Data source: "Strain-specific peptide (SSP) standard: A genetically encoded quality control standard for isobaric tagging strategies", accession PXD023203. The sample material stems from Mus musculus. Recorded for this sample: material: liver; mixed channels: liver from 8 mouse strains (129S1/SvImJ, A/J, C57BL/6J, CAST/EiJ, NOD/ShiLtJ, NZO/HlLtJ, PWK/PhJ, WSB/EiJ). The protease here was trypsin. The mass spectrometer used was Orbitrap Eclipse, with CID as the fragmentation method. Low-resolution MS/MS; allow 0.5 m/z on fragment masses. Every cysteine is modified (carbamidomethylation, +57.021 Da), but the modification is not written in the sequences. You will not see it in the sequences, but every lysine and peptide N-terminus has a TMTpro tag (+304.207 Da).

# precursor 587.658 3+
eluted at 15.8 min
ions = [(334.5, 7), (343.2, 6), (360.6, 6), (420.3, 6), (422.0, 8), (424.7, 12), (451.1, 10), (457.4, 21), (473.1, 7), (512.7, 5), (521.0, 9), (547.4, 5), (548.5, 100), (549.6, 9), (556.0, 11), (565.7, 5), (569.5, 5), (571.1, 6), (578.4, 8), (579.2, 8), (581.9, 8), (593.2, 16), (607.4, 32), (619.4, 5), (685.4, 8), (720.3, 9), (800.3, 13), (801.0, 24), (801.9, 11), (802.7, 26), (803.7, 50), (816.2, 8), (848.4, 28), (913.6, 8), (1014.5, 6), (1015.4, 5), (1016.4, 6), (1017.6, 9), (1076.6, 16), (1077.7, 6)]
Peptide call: SEAQQPMHPK
Match confidence: 99%
Runners-up: none found
Chemical formula: C64[13C]14H127N17[15N]4O22S
Calculated mass: 1759.9536 Da
Backbone bonds with an ion: 6 of 9
Protein: LIM domain and actin-binding protein 1 (Lima1, Q9ERG0)
Measured neutral mass: 1759.952 Da
Ion assignments: y3++ at 343.2 | b5++ at 424.7 | y1 at 451.1 | y5++ or y9+++ at 457.4 | b2 or y6++ at 521.0 | y2 at 548.5 | y2 iso1 at 549.6 | prec-H2O+++ at 581.9 | b8++ at 607.4 | b4 at 720.3 | y4 at 816.2 | b5 at 848.4 | y5 at 913.6 | b7 at 1076.6 | b7 iso1 at 1077.7